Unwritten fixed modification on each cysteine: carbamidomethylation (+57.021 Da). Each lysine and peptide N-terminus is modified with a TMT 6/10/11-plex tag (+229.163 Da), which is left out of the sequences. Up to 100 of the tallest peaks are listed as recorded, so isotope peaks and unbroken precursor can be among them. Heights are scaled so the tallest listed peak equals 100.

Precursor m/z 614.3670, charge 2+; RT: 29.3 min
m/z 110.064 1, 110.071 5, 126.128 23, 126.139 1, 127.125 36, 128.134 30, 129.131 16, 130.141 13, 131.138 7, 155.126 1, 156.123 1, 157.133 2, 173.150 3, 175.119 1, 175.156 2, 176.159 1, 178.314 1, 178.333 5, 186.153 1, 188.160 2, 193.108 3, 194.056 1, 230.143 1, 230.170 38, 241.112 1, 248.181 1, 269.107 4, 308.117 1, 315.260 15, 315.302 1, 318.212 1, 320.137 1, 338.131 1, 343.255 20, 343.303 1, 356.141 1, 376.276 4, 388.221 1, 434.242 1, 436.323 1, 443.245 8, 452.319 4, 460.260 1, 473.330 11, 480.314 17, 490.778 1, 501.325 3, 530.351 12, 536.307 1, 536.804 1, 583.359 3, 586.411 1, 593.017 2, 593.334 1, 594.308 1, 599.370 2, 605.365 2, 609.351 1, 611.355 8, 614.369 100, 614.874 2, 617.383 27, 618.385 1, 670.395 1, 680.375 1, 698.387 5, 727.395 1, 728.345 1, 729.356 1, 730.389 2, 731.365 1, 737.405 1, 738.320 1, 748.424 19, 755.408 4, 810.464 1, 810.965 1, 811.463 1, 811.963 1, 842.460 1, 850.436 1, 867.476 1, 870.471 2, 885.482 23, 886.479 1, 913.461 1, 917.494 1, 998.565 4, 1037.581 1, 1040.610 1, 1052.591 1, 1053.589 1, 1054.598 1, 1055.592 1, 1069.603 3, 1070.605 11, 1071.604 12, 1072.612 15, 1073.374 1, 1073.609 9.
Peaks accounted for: 110.07 -> immonium H | 126.13 -> reporter ion | 127.13 -> reporter ion | 128.13 -> reporter ion | 129.13 -> reporter ion | 130.14 -> reporter ion | 131.14 -> reporter ion | 230.17 -> intact tag | 241.11 -> HM-CO internal | 269.11 -> HM internal | 315.26 -> a1 | 338.13 -> HMS-H2O internal | 343.26 -> b1 | 356.14 -> HMS internal | 376.28 -> y1 | 434.24 -> y6-H2O++ | 443.25 -> y6++ | 452.32 -> a2 | 473.33 -> y2 | 480.31 -> b2 | 530.35 -> y3 | 583.36 -> a3 | 599.37 -> y4-H2O | 605.37 -> precursor-H2O++ | 611.36 -> b3 | 614.37 -> precursor++ | 614.87 -> precursor++ isotope | 617.38 -> y4 | 618.39 -> y4 isotope | 670.40 -> a4 | 680.38 -> b4-H2O | 698.39 -> b4 | 737.41 -> b5-H2O | 748.42 -> y5 | 755.41 -> b5 | 867.48 -> y6-H2O | 885.48 -> y6 | 886.48 -> y6 isotope
Candidate: IHMSGPK
Confidence in the match: very strong, 99%
Modifications: only the fixed ones
Formula: C49[13C]8H96N12[15N]2O13S
Backbone bonds with an ion: 6 of 6
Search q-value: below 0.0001
Source protein: Neuroblast differentiation-associated protein AHNAK (AHNAK, Q09666)
Protein positions: 5028-5034
Observed mass: 1226.719 Da

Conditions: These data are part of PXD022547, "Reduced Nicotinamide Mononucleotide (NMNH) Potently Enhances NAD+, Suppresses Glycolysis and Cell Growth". Sample source (organism): Homo sapiens. The sample: material: cultured cells. Proteins were proteolysed with trypsin. Instrument = Orbitrap Fusion Lumos; fragmentation = HCD.